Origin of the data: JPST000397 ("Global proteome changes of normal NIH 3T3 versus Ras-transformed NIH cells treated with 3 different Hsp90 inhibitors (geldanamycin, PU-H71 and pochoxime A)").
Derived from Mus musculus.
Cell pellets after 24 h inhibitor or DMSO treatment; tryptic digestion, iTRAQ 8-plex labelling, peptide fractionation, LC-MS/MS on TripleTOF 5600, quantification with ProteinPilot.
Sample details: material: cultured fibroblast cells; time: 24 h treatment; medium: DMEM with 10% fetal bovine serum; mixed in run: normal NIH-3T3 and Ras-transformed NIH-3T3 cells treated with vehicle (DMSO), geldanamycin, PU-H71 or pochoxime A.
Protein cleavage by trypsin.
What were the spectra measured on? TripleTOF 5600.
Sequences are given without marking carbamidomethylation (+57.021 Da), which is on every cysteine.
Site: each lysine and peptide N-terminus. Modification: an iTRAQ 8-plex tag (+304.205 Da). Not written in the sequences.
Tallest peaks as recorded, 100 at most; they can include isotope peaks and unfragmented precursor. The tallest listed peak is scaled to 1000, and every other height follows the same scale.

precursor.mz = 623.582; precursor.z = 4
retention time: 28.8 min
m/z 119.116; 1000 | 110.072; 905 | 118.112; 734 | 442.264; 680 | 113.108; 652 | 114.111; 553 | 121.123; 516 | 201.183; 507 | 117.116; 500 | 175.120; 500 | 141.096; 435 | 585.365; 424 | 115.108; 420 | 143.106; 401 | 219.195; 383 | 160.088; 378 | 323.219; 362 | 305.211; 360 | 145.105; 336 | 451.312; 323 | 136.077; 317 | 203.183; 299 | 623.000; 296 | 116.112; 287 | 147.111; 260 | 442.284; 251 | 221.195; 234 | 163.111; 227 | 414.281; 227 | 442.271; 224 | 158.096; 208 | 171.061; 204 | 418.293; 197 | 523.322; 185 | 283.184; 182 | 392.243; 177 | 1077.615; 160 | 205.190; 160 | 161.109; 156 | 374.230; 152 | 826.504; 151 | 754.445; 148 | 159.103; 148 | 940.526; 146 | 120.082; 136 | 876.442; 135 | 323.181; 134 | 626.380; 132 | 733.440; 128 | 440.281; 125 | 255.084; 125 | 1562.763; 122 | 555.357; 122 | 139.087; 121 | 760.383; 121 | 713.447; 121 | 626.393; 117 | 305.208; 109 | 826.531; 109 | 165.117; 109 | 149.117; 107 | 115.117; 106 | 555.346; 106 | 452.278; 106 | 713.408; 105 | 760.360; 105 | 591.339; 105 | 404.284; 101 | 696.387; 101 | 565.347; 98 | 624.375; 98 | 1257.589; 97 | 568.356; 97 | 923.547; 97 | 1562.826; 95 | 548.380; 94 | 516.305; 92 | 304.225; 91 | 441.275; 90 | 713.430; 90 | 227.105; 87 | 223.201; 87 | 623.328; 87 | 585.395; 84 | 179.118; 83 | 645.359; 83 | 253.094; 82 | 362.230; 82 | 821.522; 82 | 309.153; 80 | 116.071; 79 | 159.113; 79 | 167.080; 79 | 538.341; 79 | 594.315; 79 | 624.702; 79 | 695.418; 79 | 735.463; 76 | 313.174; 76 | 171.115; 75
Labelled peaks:
175.120	y1 +R
585.365	y5
713.430	y6 +Q
826.504	y7 +I
1077.615	y9 +HN
442.271	b1 +H
555.357	b2 +L
626.393	b3 +A
754.445	b4 +Q
568.356	y5-17
695.418	y6-18
923.547	y8-17
414.281	a1
110.072	imm. H
305.211	whole tag
113.108	reporter ion
114.111	reporter ion
115.108	reporter ion
115.117	reporter ion
116.112	reporter ion
117.116	reporter ion
118.112	reporter ion
119.116	reporter ion
121.123	reporter ion
Interpretation: HLAQIGDEMDHNIQPTLVR (prob. 99%)
Modified residues: only the fixed ones
Theoretical neutral mass: 2490.2956 Da
Share of listed intensity explained: 40%
Cleavages seen: 9 of 18
Precursor neutral mass: 2490.299 Da